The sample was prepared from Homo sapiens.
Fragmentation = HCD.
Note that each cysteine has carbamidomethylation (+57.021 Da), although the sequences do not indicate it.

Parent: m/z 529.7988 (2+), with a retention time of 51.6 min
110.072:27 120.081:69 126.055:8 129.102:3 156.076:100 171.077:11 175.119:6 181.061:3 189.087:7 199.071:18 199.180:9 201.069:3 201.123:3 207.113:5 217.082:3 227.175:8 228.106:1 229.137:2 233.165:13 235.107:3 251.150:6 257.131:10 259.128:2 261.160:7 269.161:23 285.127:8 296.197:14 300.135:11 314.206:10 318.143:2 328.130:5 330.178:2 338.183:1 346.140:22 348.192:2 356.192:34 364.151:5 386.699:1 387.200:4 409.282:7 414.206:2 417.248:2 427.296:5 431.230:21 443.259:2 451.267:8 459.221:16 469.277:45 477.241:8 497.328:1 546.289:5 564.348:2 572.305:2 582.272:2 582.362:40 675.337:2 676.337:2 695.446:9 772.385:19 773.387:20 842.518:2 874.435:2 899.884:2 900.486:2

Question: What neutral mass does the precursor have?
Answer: 1057.583 Da. Working: subtract the proton mass 1.00728 from the m/z, then multiply by 2.

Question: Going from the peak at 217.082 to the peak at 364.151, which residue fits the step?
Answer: The gap is 147.069, which matches phenylalanine (F), residue mass 147.068.

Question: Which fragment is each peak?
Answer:
| m/z | ion |
|---|---|
| 110.072 | imm(H) |
| 120.081 | imm(F) |
| 156.076 | y1 |
| 189.087 | a2 |
| 199.071 | b2-H2O |
| 199.180 | int. LL-CO |
| 201.123 | int. LS |
| 207.113 | int. SF-CO |
| 217.082 | b2 |
| 227.175 | int. LL |
| 233.165 | int. FL-CO |
| 235.107 | int. SF |
| 251.150 | y2-H2O |
| 261.160 | int. FL |
| 269.161 | y2 |
| 296.197 | int. LLS-H2O |
| 314.206 | int. LLS |
| 338.183 | y3-H2O |
| 346.140 | b3-H2O |
| 348.192 | int. SFL |
| 356.192 | y3 |
| 364.151 | b3 |
| 427.296 | int. LLLS |
| 451.267 | y4-H2O |
| 459.221 | b4-H2O |
| 469.277 | y4 |
| 477.241 | b4 |
| 564.348 | y5-H2O |
| 572.305 | b5-H2O |
| 582.362 | y5 |
| 695.446 | y6 |
| 842.518 | y7 |

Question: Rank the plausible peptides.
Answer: {"ESFLLLSLH": "firm"}